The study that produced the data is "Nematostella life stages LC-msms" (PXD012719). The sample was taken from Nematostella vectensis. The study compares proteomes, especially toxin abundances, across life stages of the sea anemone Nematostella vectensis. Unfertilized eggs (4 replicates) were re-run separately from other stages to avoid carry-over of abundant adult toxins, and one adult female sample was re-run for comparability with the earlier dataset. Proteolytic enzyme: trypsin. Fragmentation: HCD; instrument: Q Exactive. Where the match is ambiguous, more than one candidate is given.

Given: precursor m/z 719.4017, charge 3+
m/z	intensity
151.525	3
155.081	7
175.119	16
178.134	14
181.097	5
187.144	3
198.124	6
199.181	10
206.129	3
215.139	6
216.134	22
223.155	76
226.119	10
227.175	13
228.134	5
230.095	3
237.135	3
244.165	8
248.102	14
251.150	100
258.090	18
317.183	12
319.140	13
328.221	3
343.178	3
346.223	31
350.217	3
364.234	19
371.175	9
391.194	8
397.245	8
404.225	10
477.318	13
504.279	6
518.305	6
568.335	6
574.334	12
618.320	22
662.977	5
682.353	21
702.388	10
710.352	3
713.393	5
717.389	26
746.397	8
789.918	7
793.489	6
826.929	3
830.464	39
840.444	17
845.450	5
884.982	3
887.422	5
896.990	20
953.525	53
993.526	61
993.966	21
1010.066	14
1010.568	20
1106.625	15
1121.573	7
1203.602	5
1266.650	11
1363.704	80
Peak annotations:
175.119: y1+ +R
391.194: y3+ +SE
504.279: y4+ +L
618.320: y5+ +N
717.389: y6+ +V
830.464: y7+ +L
993.526: y8+ +Y
1106.625: y9+ +I
1266.650: y10+ +C(cam)
1363.704: y11+ +P
682.353: y11++
746.397: y12++ +K
789.918: y13++ +S
840.444: y14++ +T
896.990: y15++ +L
953.525: y16++ +L
1010.066: y17++ +L
251.150: b2+ +HL
364.234: b3+ +L
477.318: b4+ +L
793.489: b7+ +TSK
397.245: b7++
346.223: b3-H2O+
223.155: a2+
713.393: precursor-H2O+++
187.144: int(LT-CO)
198.124: int(SK-H2O)
199.181: int(LL-CO)
215.139: int(LT)
216.134: int(SK)
227.175: int(LL)
228.134: int(NL)
230.095: int(PC(cam)-CO)
258.090: int(PC(cam))
317.183: int(TSK)
328.221: int(LLT)
371.175: int(PC(cam)I)
1010.568: y17++ isotope
Candidates, best first:
- HLLLTSKPC(cam)IYLVNLSER - 99%
PTMs: carbamidomethylation on C9 | Elemental formula: C97H162N26O27S | Precursor mass error: +0.4 ppm | Explained intensity: 81% | Cleavages seen: 16 of 17 | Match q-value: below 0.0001 | Species: Nematostella vectensis | Measured neutral mass: 2155.183 Da